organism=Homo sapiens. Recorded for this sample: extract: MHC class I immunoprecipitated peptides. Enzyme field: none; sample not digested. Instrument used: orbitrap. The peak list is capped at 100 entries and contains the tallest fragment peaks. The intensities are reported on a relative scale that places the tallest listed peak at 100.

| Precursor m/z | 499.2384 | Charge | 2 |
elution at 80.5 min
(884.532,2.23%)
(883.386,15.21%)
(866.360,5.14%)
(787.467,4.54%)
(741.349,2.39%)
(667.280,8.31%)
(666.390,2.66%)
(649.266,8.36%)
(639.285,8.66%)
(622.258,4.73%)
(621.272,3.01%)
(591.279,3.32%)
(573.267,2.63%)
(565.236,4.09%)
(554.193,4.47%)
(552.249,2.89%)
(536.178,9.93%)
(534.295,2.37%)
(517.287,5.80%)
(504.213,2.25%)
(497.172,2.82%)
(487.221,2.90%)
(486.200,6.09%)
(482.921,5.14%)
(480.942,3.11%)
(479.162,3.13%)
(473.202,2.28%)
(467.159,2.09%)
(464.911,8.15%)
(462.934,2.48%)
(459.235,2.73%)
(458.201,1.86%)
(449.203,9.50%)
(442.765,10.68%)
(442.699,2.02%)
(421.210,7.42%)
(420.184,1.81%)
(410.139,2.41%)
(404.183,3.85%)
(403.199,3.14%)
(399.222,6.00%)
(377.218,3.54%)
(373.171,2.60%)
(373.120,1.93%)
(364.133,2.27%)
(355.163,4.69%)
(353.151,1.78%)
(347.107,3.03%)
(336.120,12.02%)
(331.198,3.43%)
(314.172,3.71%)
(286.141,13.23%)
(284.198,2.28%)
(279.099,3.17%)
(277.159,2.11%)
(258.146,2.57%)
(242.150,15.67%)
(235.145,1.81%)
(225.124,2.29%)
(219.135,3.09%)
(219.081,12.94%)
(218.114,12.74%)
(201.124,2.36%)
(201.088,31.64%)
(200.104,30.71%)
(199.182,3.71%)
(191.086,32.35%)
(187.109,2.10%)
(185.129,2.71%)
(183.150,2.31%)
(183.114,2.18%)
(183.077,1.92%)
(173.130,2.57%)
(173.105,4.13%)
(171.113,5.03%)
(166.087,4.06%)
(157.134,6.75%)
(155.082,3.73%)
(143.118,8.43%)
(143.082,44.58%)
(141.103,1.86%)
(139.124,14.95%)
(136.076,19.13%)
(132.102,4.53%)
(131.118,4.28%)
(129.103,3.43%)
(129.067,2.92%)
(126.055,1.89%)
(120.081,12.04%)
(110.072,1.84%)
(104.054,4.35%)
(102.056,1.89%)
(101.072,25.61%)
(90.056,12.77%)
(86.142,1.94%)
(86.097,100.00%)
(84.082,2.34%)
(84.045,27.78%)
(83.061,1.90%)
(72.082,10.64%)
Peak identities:
* 90.06 = y1
* 218.11 = y2
* 331.20 = y3
* 219.08 = b2
* 497.17 = b4
* 554.19 = b5
* 667.28 = b6
* 200.10 = y2-H2O
* 201.09 = y2-NH3
* 314.17 = y3-NH3
* 364.13 = b3-H2O
* 479.16 = b4-H2O
* 536.18 = b5-H2O
* 649.27 = b6-H2O
* 191.09 = a2
* 639.29 = a6
* 284.20 = int GLL
* 286.14 = int DGL
* 336.12 = int YDG
* 410.14 = int MYD
* 449.20 = int YDGL
* 467.16 = int MYDG
* 84.05 = imm Q-NH3
* 86.10 = imm L/I
* 101.07 = imm Q
* 104.05 = imm M
* 136.08 = imm Y
Proposed peptide: SMYDGLLQA
Confidence: near certain
Molecular formula: C43H68N10O15S
Share of listed intensity explained: 54%
Backbone bonds with an ion: 6 of 8
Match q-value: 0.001
From protein: Transient receptor potential cation channel subfamily V member 2 (TRPV2, Q9Y5S1)
Protein positions: 268-276
Measured neutral mass: 996.462 Da